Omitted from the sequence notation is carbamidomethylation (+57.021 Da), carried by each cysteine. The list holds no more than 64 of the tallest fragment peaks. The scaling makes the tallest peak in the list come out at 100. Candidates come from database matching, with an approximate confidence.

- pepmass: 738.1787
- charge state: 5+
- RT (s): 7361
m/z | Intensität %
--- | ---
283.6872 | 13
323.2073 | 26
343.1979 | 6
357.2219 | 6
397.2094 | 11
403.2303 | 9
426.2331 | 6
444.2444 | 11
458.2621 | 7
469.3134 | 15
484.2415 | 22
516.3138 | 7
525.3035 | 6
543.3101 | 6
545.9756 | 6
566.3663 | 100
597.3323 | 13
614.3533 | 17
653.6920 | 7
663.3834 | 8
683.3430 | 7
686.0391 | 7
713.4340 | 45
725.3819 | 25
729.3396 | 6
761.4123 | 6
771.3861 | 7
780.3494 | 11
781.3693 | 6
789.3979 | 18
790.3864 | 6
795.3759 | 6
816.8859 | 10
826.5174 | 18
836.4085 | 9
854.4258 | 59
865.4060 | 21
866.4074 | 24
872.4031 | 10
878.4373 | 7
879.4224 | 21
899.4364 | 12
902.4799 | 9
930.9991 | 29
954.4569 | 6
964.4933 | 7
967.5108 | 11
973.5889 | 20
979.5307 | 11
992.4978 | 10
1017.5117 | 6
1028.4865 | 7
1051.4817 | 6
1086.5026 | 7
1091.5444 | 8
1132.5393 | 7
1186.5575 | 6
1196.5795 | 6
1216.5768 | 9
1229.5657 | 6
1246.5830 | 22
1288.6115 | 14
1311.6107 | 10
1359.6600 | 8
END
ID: VDKTVAPSTCSKPTCPPPELLGGPSVFIFPPKPK, carrying a calcium ion in place of two protons (+37.947 Da) at an undetermined site [uncertain]
Matched peaks: 283.6872 = y5^2+; 323.2073 = int. PPK; 343.1979 = b3; 357.2219 = y6^2+; 426.2331 = b4-18; 444.2444 = b4; 469.3134 = y4; 525.3035 = b5-18; 543.3101 = b5; 566.3663 = y5; 597.3323 = b6-17; 614.3533 = b6; 713.4340 = y6; 816.8859 = b15^2+; 826.5174 = y7; 865.4060 = b16^2+; 872.4031 = b25^3+; 930.9991 = y17^2+; 954.4569 = b27^3+; 973.5889 = y8; 979.5307 = y18^2+

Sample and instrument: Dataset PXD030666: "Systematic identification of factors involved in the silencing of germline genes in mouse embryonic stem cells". The sample comes from Mus musculus. Conditions of this sample: material: embryonic stem cells; genotype: Usp7 knockout; treatment: anti-USP7 immunoprecipitation; extract: USP7 immunoprecipitate. For digestion, trypsin was used. Instrument | Q Exactive Plus.